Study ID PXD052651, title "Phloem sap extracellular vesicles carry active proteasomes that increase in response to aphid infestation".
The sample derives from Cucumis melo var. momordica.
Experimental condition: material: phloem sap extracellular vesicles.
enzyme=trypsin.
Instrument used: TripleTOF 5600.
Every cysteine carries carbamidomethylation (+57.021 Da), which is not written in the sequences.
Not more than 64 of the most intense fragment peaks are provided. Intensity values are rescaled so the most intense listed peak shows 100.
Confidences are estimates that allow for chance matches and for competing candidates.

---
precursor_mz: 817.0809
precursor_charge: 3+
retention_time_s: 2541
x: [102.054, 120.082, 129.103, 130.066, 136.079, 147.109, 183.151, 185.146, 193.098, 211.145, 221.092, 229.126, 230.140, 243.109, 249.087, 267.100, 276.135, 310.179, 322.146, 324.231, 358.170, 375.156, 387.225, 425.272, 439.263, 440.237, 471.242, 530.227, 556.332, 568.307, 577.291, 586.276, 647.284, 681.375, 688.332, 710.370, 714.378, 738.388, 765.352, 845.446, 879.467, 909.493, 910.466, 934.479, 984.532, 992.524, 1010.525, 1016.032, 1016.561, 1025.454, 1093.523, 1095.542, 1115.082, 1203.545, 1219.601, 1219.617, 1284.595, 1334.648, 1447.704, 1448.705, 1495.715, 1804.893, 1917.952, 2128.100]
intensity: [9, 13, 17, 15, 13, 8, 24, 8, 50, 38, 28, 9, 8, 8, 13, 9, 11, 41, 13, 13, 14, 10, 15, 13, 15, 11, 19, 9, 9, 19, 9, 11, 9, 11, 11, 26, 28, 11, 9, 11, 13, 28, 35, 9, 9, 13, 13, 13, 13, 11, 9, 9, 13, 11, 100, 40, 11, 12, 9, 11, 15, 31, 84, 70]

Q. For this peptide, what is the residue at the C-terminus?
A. Lysine, K.

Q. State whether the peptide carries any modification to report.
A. No, there is none to report.

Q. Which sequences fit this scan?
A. GYTPILDELLDPENQIRGDYK (confidence 99%)

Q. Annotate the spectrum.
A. imm. E = 102.054 | y1-18 = 129.103 | a2 = 193.098 | b2 = 221.092 | y2 = 310.179 | int. PIL = 324.231 | y7^2+ = 440.237 | int. PENQIR = 738.388 | y7 = 879.467 | y17^2+ = 1016.032 | y19^2+ = 1115.082 | y10 = 1219.601 | y11 = 1334.648 | y12 = 1447.704 | y12 isotope = 1448.705 | y15 = 1804.893 | y16 = 1917.952 | y18 = 2128.100

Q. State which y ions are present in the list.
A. y2, y7, y10, y11, y12, y15, y16, y17, y18 and y19.

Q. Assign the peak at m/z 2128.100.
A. m/z 2128.100 represents y18, namely the last 18 residues (PILDELLDPENQIRGDYK), charge 1+.

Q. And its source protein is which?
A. UPF0676 protein-like isoform X2 (E5676_scaffold332G00530, A0A5D3CHJ5), residues 84 to 104.

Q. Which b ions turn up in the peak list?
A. b2.